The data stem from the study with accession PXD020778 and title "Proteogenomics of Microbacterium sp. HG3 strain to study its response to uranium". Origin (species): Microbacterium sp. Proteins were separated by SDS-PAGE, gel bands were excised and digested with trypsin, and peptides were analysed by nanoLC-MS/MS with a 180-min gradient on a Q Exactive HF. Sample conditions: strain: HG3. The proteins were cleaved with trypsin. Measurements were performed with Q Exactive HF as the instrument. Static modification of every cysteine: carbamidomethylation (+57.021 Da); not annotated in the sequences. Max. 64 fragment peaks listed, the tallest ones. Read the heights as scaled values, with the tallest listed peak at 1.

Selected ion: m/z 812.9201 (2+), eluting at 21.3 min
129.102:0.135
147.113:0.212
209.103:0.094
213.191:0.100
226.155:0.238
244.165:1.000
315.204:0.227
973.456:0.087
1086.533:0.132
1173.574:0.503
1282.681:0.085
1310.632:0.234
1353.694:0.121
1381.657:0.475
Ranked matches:
  SATRIDEEALSHAPK: fairly confident, 90%
PTMs: none; Monoisotopic mass: 1623.8216 Da; Matched intensity: 92%; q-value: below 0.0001; Observed mass: 1623.826 Da
Ion assignments:
129.102: y1-H2O
147.113: y1
209.103: internal HA
226.155: y2-H2O
244.165: y2
315.204: y3
973.456: b9
1086.533: b10
1173.574: b11
1310.632: b12
1381.657: b13